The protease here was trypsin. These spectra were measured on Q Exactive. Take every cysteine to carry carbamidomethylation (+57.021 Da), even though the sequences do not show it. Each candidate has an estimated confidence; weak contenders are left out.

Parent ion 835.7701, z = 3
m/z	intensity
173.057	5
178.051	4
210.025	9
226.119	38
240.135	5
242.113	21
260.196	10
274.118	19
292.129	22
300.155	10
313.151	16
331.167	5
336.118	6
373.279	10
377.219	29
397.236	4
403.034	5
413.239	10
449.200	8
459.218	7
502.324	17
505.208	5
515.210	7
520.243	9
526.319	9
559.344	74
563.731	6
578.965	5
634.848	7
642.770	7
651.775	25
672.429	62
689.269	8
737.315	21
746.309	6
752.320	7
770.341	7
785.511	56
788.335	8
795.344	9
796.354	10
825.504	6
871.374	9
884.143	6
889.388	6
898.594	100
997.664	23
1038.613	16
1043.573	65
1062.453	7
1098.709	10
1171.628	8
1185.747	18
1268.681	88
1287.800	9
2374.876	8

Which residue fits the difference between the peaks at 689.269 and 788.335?
The gap equals 99.066 and corresponds to valine (V), which has a residue mass of 99.068.

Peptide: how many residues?
25 residues.

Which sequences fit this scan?
ASTAQDDVTGDGTTSTVLLIGELLK - 0.99

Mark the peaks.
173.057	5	int. GD
178.051	4	?
210.025	9	?
226.119	38	?
240.135	5	?
242.113	21	b3-H2O
260.196	10	y2
274.118	19	?
292.129	22	?
300.155	10	int. IGE
313.151	16	b4-H2O
331.167	5	?
336.118	6	?
373.279	10	y3
377.219	29	?
397.236	4	?
403.034	5	?
413.239	10	int. LIGE
449.200	8	?
459.218	7	b5
502.324	17	y4
505.208	5	?
515.210	7	?
520.243	9	?
526.319	9	?
559.344	74	y5
563.731	6	?
578.965	5	?
634.848	7	?
642.770	7	?
651.775	25	?
672.429	62	y6
689.269	8	b7
737.315	21	?
746.309	6	?
752.320	7	?
770.341	7	b8-H2O
785.511	56	y7
788.335	8	b8
795.344	9	?
796.354	10	?
825.504	6	?
871.374	9	b9-H2O
884.143	6	?
889.388	6	b9
898.594	100	y8
997.664	23	y9
1038.613	16	?
1043.573	65	?
1062.453	7	?
1098.709	10	y10
1171.628	8	?
1185.747	18	y11
1268.681	88	?
1287.800	9	?
2374.876	8	?

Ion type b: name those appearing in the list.
b5, b7, b8 and b9.

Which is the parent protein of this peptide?
T-complex protein 1 subunit zeta (cct-6, P46550), residues 80 to 104.

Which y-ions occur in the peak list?
y2, y3, y4, y5, y6, y7, y8, y9, y10 and y11.

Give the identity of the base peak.
The signal at m/z 898.594 is annotated y8: the last 8 residues (LLIGELLK), charge 1+.